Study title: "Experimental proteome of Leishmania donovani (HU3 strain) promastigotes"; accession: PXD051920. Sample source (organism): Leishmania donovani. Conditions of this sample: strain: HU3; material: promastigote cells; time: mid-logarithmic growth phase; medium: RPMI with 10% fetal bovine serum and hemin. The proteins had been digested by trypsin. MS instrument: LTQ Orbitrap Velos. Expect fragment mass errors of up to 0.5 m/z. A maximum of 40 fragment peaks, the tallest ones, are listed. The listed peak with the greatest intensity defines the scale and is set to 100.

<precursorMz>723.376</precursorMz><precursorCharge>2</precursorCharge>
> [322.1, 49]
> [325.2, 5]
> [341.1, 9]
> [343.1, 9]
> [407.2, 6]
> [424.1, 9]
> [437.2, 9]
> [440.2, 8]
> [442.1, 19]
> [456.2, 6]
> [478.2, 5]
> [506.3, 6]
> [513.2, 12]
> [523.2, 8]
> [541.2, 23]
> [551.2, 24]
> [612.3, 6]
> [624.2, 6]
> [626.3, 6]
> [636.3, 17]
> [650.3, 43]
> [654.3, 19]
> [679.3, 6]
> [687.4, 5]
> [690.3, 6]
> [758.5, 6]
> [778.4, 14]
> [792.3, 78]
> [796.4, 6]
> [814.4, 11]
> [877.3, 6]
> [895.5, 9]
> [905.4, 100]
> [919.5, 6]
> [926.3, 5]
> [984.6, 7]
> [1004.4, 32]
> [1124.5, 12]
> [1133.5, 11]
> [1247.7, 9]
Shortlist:
1. TPNEVLAAVNDFR (0.99)
Mods: none; Theoretical neutral mass: 1444.7310 Da; Explained intensity: 82%; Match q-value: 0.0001
Ions assigned:
m/z 322.1: y2
m/z 424.1: b4-H2O
m/z 437.2: y3
m/z 442.1: b4
m/z 513.2: a5
m/z 523.2: b5-H2O
m/z 541.2: b5
m/z 551.2: y4
m/z 624.2: y11^2+
m/z 626.3: a6
m/z 636.3: b6-H2O
m/z 650.3: y5
m/z 654.3: b6
m/z 778.4: b8-H2O
m/z 792.3: y7
m/z 796.4: b8
m/z 877.3: b9-H2O
m/z 895.5: b9
m/z 905.4: y8
m/z 1004.4: y9
m/z 1124.5: b11
m/z 1133.5: y10
m/z 1247.7: y11